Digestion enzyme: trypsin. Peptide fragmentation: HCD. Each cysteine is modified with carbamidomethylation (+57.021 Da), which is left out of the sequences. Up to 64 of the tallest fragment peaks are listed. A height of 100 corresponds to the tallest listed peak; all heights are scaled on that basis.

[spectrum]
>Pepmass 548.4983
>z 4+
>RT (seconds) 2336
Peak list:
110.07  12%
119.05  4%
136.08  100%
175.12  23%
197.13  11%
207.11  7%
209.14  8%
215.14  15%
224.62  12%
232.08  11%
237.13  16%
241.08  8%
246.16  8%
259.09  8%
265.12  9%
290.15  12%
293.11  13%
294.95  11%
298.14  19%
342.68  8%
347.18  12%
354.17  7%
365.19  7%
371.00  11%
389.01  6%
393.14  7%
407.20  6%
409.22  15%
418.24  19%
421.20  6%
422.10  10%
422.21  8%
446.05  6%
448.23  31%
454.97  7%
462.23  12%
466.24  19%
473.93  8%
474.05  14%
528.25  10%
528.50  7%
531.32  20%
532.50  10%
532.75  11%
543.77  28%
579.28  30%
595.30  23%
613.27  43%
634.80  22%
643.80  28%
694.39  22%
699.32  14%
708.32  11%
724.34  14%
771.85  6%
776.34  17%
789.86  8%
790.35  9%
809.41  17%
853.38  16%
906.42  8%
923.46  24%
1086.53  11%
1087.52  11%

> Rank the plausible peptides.
HVQTM(+15.99)YEEAYNDYLKDR (high, 99%)

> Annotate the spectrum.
{"110.07": "imm(H)", "136.08": "imm(Y)", "175.12": "y1", "209.14": "a2", "224.62": "b4-H2O++", "237.13": "b2", "241.08": "int(EE-H2O)", "259.09": "int(EE)", "265.12": "int(YE-CO)", "290.15": "y2", "293.11": "int(YE)", "298.14": "b5-H2O++", "347.18": "b3-H2O", "365.19": "b3", "393.14": "int(YND)", "418.24": "y3", "448.23": "b4-H2O", "462.23": "y7++", "466.24": "b4", "531.32": "y4", "532.50": "p-CH4SO++++", "532.75": "p-CH4SO++++ 13C", "543.77": "y8++", "579.28": "y9++", "613.27": "b5", "634.80": "y10-H2O++", "643.80": "y10++", "694.39": "y5", "699.32": "y11-H2O++", "708.32": "y11++", "776.34": "b6", "789.86": "y12++", "790.35": "y12++ 13C", "809.41": "y6", "906.42": "y7-NH3", "923.46": "y7"}

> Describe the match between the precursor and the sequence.
By calculation the m/z is 548.4995, which means an error of -2.1 ppm.

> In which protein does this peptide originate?
Tetraspanin-2 (TSPAN2, O60636), residues 119 to 135.